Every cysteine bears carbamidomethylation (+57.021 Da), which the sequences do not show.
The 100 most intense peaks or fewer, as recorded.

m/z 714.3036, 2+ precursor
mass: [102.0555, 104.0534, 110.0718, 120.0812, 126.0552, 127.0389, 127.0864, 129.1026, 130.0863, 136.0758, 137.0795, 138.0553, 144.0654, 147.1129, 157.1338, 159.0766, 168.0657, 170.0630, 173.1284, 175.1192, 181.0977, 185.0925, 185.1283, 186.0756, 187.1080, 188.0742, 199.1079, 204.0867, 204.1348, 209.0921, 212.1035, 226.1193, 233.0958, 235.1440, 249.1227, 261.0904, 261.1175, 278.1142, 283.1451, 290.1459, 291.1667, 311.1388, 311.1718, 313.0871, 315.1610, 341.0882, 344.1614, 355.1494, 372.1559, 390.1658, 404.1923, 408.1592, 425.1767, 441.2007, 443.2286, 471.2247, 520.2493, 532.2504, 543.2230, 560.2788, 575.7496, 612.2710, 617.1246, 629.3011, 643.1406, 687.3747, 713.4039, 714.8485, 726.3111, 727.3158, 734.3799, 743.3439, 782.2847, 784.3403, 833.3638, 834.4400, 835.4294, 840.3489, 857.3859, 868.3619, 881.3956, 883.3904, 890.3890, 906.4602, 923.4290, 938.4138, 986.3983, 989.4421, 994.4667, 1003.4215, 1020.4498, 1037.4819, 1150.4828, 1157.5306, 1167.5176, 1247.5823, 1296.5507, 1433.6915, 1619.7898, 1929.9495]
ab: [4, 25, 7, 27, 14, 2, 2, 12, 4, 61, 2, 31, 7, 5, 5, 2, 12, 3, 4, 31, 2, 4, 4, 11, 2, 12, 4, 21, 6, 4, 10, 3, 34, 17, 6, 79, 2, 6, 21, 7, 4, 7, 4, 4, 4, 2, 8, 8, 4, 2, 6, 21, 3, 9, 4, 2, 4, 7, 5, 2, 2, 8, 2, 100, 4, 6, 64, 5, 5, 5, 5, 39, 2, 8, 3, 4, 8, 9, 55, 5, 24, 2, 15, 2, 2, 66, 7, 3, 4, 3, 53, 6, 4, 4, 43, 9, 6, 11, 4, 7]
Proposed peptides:
  MEFYNNPQNDR, 0.99
Chemical formula: C60H86N18O21S; Theoretical neutral mass: 1426.5936 Da; Mass error: -0.6 ppm; Matched intensity: 54%; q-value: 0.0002; Source protein: Vesicle-associated membrane protein, putative (Tb05.6E7.260, Q57UB0); Precursor neutral mass: 1426.593 Da
Annotation:
175.1192	y1+ +R
290.1459	y2+ +D
404.1923	y3+ +N
532.2504	y4+ +Q
629.3011	y5+ +P
743.3439	y6+ +N
857.3859	y7+ +N
1020.4498	y8+ +Y
1167.5176	y9+ +F
1296.5507	y10+ +E
261.0904	b2+ +ME
408.1592	b3+ +F
612.2710	y5-NH3+
726.3111	y6-NH3+
1003.4215	y8-NH3+
1150.4828	y9-NH3+
575.7496	y9-NH3++
782.2847	b6-NH3+
233.0958	a2+
212.1035	int NP
226.1193	int PQ
278.1142	int YN
283.1451	int FY-CO
311.1388	int FY
102.0555	imm. E
104.0534	imm. M
120.0812	imm. F
136.0758	imm. Y
137.0795	imm. Y 13C

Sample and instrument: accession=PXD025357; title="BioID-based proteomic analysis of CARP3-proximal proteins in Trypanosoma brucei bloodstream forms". Derived from Trypanosoma brucei. Sample details: material: cells; time: bloodstream form. The proteins underwent trypsin digestion. The mass spectrometer was Q Exactive. Processing: isotope clusters collapsed and converted to charge 1; other peaks left as measured.